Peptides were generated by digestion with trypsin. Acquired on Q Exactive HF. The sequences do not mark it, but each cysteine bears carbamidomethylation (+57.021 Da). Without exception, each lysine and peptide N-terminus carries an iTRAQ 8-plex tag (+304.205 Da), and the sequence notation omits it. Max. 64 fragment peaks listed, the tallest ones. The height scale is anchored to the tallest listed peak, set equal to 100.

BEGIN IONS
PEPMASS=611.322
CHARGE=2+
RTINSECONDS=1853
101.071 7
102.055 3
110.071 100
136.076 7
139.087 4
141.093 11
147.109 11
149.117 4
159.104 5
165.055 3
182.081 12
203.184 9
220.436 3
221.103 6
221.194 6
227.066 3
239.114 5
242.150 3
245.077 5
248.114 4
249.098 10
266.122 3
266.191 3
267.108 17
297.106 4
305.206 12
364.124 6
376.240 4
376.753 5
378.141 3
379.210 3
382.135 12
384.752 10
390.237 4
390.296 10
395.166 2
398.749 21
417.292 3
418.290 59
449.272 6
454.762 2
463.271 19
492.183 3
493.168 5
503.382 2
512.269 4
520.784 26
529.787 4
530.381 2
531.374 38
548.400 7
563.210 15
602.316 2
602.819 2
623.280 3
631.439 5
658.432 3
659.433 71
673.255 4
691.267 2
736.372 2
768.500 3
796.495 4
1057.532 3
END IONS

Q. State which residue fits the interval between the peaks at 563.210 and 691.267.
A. The gap comes to 128.057. The residue that fits is glutamine (Q), residue mass 128.059.

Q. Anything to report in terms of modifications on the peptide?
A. Negative.

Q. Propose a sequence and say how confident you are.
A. IIQHEDY, probability 95%

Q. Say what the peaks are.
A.
* 182.08 = y1
* 297.11 = y2
* 563.21 = y4
* 691.27 = y5
* 418.29 = b1
* 531.37 = b2
* 659.43 = b3
* 796.50 = b4
* 398.75 = b4²⁺
* 463.27 = b5²⁺
* 520.78 = b6²⁺
* 673.26 = y5-H2O
* 390.24 = b4-NH3²⁺
* 454.76 = b5-NH3²⁺
* 512.27 = b6-NH3²⁺
* 390.30 = a1
* 503.38 = a2
* 631.44 = a3
* 768.50 = a4
* 602.32 = prec-H2O²⁺
* 602.82 = prec-NH3²⁺
* 227.07 = internal ED-H2O
* 239.11 = internal HE-CO
* 242.15 = internal IQ
* 245.08 = internal ED
* 249.10 = internal HE-H2O
* 266.12 = internal QH
* 267.11 = internal HE
* 364.12 = internal HED-H2O
* 382.14 = internal HED
* 395.17 = internal QHE
* 101.07 = Imm-Q
* 102.06 = Imm-E
* 110.07 = Imm-H
* 136.08 = Imm-Y

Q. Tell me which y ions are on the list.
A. y1, y2, y4 and y5.

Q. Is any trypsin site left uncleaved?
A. No.

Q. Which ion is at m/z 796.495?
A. At m/z 796.495: b4, corresponding to the first 4 residues (IIQH), charge 1+.

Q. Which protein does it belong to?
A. Trypsin (C7M84_001938, A0A3R7SX10), residues 133 to 139 (shared; other genes: 18).